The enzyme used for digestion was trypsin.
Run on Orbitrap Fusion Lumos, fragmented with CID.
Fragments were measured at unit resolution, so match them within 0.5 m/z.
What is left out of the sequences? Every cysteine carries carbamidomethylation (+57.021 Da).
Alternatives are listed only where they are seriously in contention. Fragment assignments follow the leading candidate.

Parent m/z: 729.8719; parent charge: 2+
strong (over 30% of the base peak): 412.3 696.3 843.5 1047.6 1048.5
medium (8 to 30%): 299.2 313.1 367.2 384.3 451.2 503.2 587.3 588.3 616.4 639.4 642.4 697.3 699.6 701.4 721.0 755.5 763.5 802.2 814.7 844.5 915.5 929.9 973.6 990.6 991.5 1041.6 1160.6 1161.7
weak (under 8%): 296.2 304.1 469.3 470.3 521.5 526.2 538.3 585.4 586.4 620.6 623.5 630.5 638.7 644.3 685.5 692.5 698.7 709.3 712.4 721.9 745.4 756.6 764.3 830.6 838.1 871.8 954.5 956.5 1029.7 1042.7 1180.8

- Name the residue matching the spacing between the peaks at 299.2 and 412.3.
  That is a gap of 113.1, so it matches leucine or isoleucine (L/I) (residue mass 113.1).

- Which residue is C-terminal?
  Arginine, written R.

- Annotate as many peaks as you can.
  304.1	y2 +ER
451.2	y3 +F
538.3	y4 +S
639.4	y5 +T
696.3	y6 +G
843.5	y7 +F
990.6	y8 +F
1047.6	y9 +G
1160.6	y10 +I
299.2	b4
412.3	b5 +I
469.3	b6 +G
616.4	b7 +F
763.5	b8 +F
973.6	y8-NH3
1029.7	y9-H2O
745.4	b8-H2O
384.3	a5
721.0	prec-H2O++
697.3	y6 13C
764.3	b8 13C
844.5	y7 13C
1048.5	y9 13C
1161.7	y10 13C

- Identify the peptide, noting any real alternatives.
  VGAAIGFFGTSFER (very high)

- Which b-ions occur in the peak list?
  b4, b5, b6, b7 and b8.

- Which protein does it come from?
  Inosine-5'-monophosphate dehydrogenase (guaB, U1EX47), residues 225 to 238.

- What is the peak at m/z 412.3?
  m/z 412.3 is due to b5, that is, the first 5 residues (VGAAI), charge 1+.